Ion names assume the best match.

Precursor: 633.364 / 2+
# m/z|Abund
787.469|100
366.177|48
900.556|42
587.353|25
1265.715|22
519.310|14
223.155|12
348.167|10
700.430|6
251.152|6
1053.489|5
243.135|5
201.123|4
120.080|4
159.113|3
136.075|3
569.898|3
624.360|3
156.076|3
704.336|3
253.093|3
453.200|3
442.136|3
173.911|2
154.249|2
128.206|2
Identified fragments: 201.123 is a_2, 223.155 is int. HI-CO, 251.152 is int. HI, 253.093 is int. DH, 348.167 is b_3-H2O, 366.177 is b_3, 519.310 is y_9²⁺, 587.353 is y_5, 624.360 is p-H2O²⁺, 700.430 is y_6, 787.469 is y_7, 900.556 is y_8
Plausible peptides:
#1 LDHISLPLTTR: 0.60
#2 LDHLSLPLTTR: 0.40
I/L variants: identical fragment masses.
Neutral mass: 1264.713 Da

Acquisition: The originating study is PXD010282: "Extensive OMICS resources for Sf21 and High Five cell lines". Species listed for the study: Spodoptera frugiperda and Trichoplusia ni. Recorded for this sample: strain: High Five; material: cells; extract: tryptic peptides, high pH reversed-phase prefractionated; method: MaxQuant Andromeda peak list, HCD FTMS. The digesting enzyme was trypsin. The peak lists were processed by MaxQuant, which moves fragments of known charge to their 1+ m/z.